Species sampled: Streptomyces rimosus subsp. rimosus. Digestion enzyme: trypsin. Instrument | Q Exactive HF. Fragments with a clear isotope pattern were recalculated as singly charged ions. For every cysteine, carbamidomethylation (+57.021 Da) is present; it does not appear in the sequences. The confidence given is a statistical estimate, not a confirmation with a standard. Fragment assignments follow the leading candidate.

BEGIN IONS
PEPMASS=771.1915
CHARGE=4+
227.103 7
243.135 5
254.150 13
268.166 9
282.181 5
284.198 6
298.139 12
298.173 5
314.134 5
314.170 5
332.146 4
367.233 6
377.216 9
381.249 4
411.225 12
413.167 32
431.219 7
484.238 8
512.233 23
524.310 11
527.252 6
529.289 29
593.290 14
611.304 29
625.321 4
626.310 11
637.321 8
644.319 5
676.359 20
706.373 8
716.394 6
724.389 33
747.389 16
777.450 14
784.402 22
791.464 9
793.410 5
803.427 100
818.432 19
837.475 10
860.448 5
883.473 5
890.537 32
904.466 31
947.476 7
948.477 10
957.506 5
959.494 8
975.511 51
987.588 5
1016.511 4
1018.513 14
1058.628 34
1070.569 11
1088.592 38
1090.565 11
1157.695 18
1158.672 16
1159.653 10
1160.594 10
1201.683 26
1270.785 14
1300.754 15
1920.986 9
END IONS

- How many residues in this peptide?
  Peptide length = 30 residues.

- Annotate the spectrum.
  y3 +TTR 377.216, y5 +TD 593.290, y6 +L 706.373, y7 +P 803.427, y8 +T 904.466, y9 +A 975.511, y10 +I 1088.592, y11 +I 1201.683, y12 +V 1300.754, b3 +GPV 254.150, b4 +L 367.233, b8 777.450, b9 +L 890.537, b10 +P 987.588, b11 +A 1058.628, b12 +V 1157.695, b13 +L 1270.785, y9-H2O 957.506, internal PE 227.103, internal EL 243.135, internal PAV 268.166, internal PLA 282.181, internal AVL 284.198, internal PEA 298.139, internal LAE 314.170, internal LPAV 381.249, internal PLAE 411.225, internal PEAD 413.167, internal PEADV 512.233, internal PLAEL 524.310, internal PEADVV 611.304

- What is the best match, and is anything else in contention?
  GPVLPLAELPAVLPEADVVIIATPLTDTTR
How sure: near certain, 99%
Close rivals: -

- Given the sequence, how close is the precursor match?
  Theoretical m/z 771.1916; mass error -0.1 ppm.

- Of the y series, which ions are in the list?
  y3, y5, y6, y7, y8, y9, y10, y11 and y12.

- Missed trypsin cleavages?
  None were missed.